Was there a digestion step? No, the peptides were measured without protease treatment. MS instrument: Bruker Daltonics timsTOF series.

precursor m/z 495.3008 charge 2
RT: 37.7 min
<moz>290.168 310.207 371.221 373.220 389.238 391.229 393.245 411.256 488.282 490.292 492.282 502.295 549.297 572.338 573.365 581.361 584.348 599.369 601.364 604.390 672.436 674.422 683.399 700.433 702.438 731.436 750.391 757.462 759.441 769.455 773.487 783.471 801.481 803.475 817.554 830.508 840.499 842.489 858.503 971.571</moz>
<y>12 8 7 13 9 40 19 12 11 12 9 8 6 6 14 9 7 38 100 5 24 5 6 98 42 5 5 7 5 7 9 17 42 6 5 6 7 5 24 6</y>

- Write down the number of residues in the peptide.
  9 residues in total.

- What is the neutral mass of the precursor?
  988.587 Da, obtained as 2 × (m/z − 1.00728).

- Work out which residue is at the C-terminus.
  Residue: leucine or isoleucine (L/I).

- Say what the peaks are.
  [(290.168, "y_3"), (310.207, "int(VPL)"), (371.221, "y_4-H2O"), (373.220, "b_3-H2O"), (389.238, "y_4"), (391.229, "b_3"), (411.256, "int(PLVT)"), (488.282, "b_4"), (573.365, "a_5"), (581.361, "y_6-H2O"), (584.348, "b_5-NH3"), (599.369, "y_6"), (601.364, "b_5"), (672.436, "a_6"), (683.399, "b_6-NH3"), (700.433, "b_6"), (773.487, "a_7"), (783.471, "b_7-H2O"), (801.481, "b_7"), (830.508, "a_8"), (840.499, "b_8-H2O"), (858.503, "b_8")]

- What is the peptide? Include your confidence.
  1) KYVPLVTGL (confident)

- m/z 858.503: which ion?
  The ion observed at m/z 858.503 is b_8. It represents the first 8 residues (KYVPLVTG), charge 1+.

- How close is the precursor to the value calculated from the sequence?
  From the calculated m/z, 495.3051, an error of -8.8 ppm follows.

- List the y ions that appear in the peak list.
  y3, y4 and y6.